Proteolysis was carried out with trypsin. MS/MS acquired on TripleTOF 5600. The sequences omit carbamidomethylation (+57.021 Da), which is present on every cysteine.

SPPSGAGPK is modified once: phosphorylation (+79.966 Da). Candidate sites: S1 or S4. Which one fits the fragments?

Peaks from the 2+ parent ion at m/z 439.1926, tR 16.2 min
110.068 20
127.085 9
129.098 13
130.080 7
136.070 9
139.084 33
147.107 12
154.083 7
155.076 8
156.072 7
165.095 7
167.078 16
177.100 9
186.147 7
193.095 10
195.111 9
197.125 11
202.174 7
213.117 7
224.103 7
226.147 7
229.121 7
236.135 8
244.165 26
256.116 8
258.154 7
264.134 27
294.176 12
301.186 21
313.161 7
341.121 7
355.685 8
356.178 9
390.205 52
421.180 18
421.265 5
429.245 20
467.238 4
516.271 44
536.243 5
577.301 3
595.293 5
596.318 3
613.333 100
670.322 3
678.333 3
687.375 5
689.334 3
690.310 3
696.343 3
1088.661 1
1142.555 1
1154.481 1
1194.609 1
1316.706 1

A modification at S1 accounts for y6 at 516.271 and y7 at 613.333, whereas one at S4 does not. S[+79.9663]PPSGAGPK, modified at S1.

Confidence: secure
Assignments: 195.111 = internal PP, 244.165 = y2, 264.134 = b3-H3PO4, 301.186 = y3, 390.205 = parent-H3PO4++, 429.245 = y5, 516.271 = y6, 536.243 = b7-H3PO4, 613.333 = y7